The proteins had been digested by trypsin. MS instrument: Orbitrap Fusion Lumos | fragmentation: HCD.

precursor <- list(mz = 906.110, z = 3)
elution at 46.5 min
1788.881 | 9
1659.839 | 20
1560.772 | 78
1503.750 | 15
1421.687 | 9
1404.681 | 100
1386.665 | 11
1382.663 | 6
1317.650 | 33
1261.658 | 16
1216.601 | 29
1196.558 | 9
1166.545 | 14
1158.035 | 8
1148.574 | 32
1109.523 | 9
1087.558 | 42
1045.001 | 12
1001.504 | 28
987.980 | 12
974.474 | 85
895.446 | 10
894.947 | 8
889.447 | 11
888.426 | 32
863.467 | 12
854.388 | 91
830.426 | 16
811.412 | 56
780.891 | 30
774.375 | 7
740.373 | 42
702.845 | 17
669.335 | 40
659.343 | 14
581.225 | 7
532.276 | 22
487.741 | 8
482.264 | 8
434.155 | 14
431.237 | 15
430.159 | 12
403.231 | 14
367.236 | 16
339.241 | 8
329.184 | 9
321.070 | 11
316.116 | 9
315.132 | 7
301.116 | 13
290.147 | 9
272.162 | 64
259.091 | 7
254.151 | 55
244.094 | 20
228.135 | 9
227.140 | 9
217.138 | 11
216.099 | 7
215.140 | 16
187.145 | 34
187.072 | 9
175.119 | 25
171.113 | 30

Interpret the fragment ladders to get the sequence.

The 3+ precursor ion, m/z 906.110, has neutral mass 2715.308 Da.

y ions: C-terminus first, starting mass water plus a proton (19.018):
y1 175.119: +156.101 = R
y2 290.147: +115.028 = D
y3 403.231: +113.084 = L/I
y4 532.276: +129.045 = E
y5 669.335: +137.059 = H
y6 740.373: +71.038 = A
y7 811.412: +71.039 = A
y8 974.474: +163.062 = Y
y9 1087.558: +113.084 = L/I
y10 1216.601: +129.043 = E
y11 1317.650: +101.049 = T
y12 1404.681: +87.031 = S
y13 1503.750: +99.069 = V
y14 1560.772: +57.022 = G
y15 1659.839: +99.067 = V
y16 1788.881: +129.042 = E
The whole peptide (MH+) lies 927.43 above the last y ion, matching a gap (residues unknown)

b series from the N-terminal end, starting value H+ (1.007):
b2 171.113: +170.106 = maybe A + V, or G + L/I; order not shown
b3 272.162: +101.049 = T

Between the cleavages of b 272.162 and y 1788.881, by the precursor mass: 656.28 = a gap (residues unknown)

Result: [170.106 Da]T[656.28 Da]EVGVSTELYAAHELDR, incomplete where a mass is shown. Mass does not tell L from I, so L stands for either.

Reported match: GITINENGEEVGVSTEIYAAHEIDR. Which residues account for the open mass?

GI accounts for the 170.106 gap (calc. 170.106).
INENGE accounts for the 656.28 gap (calc. 656.277).
Whole peptide: calculated 2715.299 Da, measured 2715.308.

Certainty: 0.99
What each peak is:
- 171.11: b2
- 175.12: y1
- 187.07: internal GE
- 187.15: internal IT-CO
- 215.14: internal IT
- 216.10: internal NE-CO
- 228.14: internal IN
- 244.09: internal NE
- 254.15: b3-H2O
- 272.16: b3
- 290.15: y2
- 301.12: internal ENG
- 316.12: internal GEE
- 329.18: internal TIN
- 367.24: b4-H2O
- 403.23: y3
- 430.16: internal ENGE
- 482.26: b5-NH3
- 487.74: y8 2+
- 532.28: y4
- 669.34: y5
- 702.85: y12 2+
- 740.37: y6
- 780.89: y14 2+
- 811.41: y7
- 830.43: y15 2+
- 894.95: y16 2+
- 895.45: y16 2+ isotope
- 974.47: y8
- 987.98: y18 2+
- 1045.00: y19 2+
- 1087.56: y9
- 1109.52: y20 2+
- 1158.04: y21-NH3 2+
- 1166.55: y21 2+
- 1196.56: b12-NH3
- 1216.60: y10
- 1317.65: y11
- 1382.66: b14-NH3
- 1386.67: y12-H2O
- 1404.68: y12
- 1503.75: y13
- 1560.77: y14
- 1659.84: y15
- 1788.88: y16